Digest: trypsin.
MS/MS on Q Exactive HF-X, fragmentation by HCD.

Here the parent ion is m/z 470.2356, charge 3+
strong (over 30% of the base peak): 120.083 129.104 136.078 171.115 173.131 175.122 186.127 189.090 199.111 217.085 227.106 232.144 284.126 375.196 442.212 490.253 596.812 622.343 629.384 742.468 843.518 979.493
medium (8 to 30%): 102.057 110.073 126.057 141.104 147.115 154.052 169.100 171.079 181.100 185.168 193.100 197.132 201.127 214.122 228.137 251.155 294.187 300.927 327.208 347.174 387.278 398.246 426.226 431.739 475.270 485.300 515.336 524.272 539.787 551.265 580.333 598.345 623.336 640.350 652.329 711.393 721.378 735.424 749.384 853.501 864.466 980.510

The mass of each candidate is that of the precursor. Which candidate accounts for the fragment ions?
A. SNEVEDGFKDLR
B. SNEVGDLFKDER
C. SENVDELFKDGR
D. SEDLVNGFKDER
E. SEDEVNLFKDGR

Answer: C

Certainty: 0.99
Identified fragments:
- 175.122: y1+
- 232.144: y2+
- 347.174: y3+
- 475.270: y4+
- 622.343: y5+
- 735.424: y6+
- 864.466: y7+
- 979.493: y8+
- 490.253: y8++
- 539.787: y9++
- 596.812: y10++
- 217.085: b2+
- 652.329: y11-H2O++
- 189.090: a2+
- 102.057: Imm-E
- 120.083: Imm-F
Probably co-isolated: PTINQLVR, charge 2, m/z 470.79; its peaks: b2+ 199.111, y3+ 387.278, y4+ 515.336, y5+ 629.384, y6+ 742.468, y7+ 843.518